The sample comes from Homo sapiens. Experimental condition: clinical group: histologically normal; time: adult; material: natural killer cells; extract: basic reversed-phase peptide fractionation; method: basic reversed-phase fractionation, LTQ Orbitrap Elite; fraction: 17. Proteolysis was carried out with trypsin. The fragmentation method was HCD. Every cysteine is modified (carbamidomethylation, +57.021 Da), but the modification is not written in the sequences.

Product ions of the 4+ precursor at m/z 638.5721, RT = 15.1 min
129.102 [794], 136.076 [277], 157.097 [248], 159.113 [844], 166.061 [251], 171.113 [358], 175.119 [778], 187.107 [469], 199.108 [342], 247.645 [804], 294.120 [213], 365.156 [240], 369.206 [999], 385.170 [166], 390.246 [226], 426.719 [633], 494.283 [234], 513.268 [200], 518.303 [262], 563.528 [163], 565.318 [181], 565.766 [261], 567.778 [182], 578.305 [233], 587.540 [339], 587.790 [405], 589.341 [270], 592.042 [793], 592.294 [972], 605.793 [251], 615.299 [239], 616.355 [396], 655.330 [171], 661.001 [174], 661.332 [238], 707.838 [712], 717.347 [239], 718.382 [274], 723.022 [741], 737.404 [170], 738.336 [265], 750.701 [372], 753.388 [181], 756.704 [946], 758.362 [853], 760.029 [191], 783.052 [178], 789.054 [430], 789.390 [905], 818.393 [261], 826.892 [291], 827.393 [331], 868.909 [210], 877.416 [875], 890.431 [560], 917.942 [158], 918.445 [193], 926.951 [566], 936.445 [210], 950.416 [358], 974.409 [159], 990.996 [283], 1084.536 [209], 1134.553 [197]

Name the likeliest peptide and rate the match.
* VSPTGEKVTHTGQVYDDKDYRR, firm

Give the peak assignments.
{"immonium Y": 136.076, "a2+": 159.113, "PT-CO internal": 171.113, "y1+": 175.119, "b2+": 187.107, "PT internal": 199.108, "y3++": 247.645, "y5++": 369.206, "PTGE internal": 385.170, "y6++": 426.719, "y3+": 494.283, "PTGEK internal": 513.268, "y8++": 565.766, "y19++++": 567.778, "y20++++": 592.042, "y20++++ isotope": 592.294, "y9++": 615.299, "y16+++": 661.001, "y16+++ isotope": 661.332, "y11++": 707.838, "y18+++": 723.022, "y5+": 737.404, "y19+++": 756.704, "y12++": 758.362, "y20+++": 789.054, "y20+++ isotope": 789.390, "y13++": 826.892, "y13++ isotope": 827.393, "y14-NH3++": 868.909, "y14++": 877.416, "y15-H2O++": 917.942, "y15-NH3++": 918.445, "y15++": 926.951, "y16++": 990.996, "y19++": 1134.553}